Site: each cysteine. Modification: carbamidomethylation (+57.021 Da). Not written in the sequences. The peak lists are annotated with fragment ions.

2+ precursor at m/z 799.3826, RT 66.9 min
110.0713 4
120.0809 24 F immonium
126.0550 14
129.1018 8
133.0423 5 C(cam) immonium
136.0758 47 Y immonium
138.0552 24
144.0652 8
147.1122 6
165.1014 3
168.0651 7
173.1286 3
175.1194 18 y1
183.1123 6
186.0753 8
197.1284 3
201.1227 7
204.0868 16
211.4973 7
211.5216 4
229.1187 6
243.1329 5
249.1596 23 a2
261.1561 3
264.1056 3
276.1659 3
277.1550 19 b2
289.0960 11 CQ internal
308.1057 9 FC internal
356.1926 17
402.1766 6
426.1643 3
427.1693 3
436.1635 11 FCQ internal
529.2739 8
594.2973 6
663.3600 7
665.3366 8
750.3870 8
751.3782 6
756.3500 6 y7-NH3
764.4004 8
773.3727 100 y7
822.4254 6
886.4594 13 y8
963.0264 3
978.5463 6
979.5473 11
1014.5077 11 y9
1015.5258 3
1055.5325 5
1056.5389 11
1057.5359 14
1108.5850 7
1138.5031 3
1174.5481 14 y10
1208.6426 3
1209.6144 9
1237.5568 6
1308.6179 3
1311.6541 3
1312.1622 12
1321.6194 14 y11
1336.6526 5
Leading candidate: IYFCQIPCLNGGR (confidence 0.99)
Modifications: only the fixed ones | Formula: C70H108N20O19S2 | Backbone bonds with an ion: 6 of 12 | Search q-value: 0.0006 | Protein: Latent-transforming growth factor beta-binding protein 2 (LTBP2, Q14767) | Residues: 397-409 | Species: Homo sapiens | Observed mass: 1596.751 Da | Order not shown by the fragments: I1-Y2, P7-G12

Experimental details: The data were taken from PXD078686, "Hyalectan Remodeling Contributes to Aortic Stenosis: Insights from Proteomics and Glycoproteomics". Sampled organism(s): Homo sapiens. Experimental condition: material: aortic valve leaflet; extract: 4 M guanidine hydrochloride extract (core matrisome), deglycosylated. Cleavage enzyme: trypsin. Precursors were fragmented using HCD; instrument: Q Exactive HF.